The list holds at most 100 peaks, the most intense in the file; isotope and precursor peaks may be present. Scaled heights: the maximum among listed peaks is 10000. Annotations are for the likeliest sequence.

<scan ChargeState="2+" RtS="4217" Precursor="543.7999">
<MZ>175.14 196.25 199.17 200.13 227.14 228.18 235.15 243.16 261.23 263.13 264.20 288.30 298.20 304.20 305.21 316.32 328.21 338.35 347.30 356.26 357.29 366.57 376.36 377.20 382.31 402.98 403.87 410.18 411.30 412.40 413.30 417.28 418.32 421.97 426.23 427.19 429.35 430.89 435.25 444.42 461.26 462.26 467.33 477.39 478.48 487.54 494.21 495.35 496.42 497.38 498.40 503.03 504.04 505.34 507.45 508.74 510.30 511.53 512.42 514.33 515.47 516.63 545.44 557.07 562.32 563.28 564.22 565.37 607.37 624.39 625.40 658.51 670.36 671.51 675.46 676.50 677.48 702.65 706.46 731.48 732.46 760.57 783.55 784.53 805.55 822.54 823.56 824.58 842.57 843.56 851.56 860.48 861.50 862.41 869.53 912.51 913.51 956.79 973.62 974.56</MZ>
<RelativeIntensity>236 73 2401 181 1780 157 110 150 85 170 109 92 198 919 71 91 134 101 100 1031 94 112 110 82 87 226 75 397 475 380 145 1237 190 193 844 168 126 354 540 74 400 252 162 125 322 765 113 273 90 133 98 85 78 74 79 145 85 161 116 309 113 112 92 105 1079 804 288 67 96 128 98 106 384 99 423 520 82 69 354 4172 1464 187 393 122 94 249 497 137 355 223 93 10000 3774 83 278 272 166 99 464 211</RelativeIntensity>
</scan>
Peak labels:
175.14	y1
199.17	a2
227.14	b2
304.20	y2
356.26	b3
357.29	b3 M+1
417.28	y3
418.32	y3 M+1
430.89	y6(2+)
487.54	y7(2+)
514.33	a4
670.36	b5
671.51	b5 M+1
731.48	y5
732.46	y5 M+1
783.55	b6
784.53	b6 M+1
842.57	y6-H2O
843.56	y6-H2O M+1
860.48	y6
861.50	y6 M+1
912.51	b7
913.51	b7 M+1
973.62	y7
974.56	y7 M+1
Best hit: IIEWQIER
Match confidence: 99%
Mods: none; Calculated mass: 1085.5869 Da; Mass error: -1.6 ppm; From protein: DNA polymerase III, beta chain (dnaN, Q602E8); Residues: 9-16; Taxon: Mesomycoplasma hyopneumoniae; Order taken from the database: W4-Q5

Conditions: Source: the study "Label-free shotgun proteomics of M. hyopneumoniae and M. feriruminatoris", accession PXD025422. The study covers Mesomycoplasma hyopneumoniae 232 and Mycoplasma feriruminatoris. Recorded for this sample: strain: 232; material: cells; medium: Hayflick medium without glucose with 0.5% sodium pyruvate; time: 48 h growth. The peptides come from proteins digested with trypsin. The spectra come from LTQ Orbitrap Velos, and fragmentation was by CID. Fragment m/z values are accurate only to about 0.5.